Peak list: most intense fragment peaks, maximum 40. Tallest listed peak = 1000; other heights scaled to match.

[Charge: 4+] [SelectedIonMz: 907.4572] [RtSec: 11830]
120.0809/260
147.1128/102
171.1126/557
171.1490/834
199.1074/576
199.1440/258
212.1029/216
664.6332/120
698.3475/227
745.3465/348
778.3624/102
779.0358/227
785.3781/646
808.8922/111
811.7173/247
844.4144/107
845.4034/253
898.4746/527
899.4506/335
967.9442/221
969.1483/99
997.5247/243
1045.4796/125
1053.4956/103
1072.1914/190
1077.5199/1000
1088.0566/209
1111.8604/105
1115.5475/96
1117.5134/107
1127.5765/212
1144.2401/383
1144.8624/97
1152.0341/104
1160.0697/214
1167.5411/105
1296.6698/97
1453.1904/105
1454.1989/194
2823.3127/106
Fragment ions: 1077.5199 = y29+++ | 171.1490 = a2 | 785.3781 = y6 | 199.1074 = int PT | 171.1126 = int VA | 898.4746 = y7 | 120.0809 = F immonium | 199.1440 = b2 | 997.5247 = y8 | 698.3475 = y5 | 212.1029 = int PN | 1160.0697 = y20++ | 844.4144 = y22+++ | 1453.1904 = y26++ | 147.1128 = y1 | 969.1483 = y26+++ | 1296.6698 = y11 | 1115.5475 = y19-H2O++
Top hit: VVPTPNNGSTELVALHRN(+0.98)EGEDGLEVLSFEFQK - 70%; else VVPTPNN(+0.98)GSTELVALHRNEGEDGLEVLSFEFQK - 15%
Source protein: Endoplasmic reticulum transmembrane helix translocase (ATP13A1, Q9HD20)
Position in protein: 144-176
Species: Homo sapiens

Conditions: Species sampled: Homo sapiens. Conditions of this sample: method: Q Exactive, LC-MS/MS. Enzymatic digestion was performed using trypsin. Note that fragmentation was by HCD.